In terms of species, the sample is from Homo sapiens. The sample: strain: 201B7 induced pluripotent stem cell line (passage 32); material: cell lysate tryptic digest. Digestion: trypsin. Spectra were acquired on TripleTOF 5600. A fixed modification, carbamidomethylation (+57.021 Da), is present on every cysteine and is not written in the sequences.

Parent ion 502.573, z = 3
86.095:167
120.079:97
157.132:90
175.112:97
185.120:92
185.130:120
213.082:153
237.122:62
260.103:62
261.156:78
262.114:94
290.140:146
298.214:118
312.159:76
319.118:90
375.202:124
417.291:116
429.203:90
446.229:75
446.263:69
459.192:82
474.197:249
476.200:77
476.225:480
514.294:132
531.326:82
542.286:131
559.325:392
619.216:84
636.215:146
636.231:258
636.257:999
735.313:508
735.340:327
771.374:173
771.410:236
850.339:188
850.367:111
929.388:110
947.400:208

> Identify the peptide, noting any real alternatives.
LALFNPDVCWDR (confidence 0.99)

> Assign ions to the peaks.
ion	m/z
y2	290.14
y3	476.23
y4	636.26
y5	735.31
y6	850.34
y7	947.40
y7^2+	474.20
b2	185.13
b3	298.21
b5	559.33
b7	771.41
y3-NH3	459.19
y7-H2O	929.39
a2	157.13
a5	531.33
int. LFN	375.20
imm. L/I	86.10
imm. F	120.08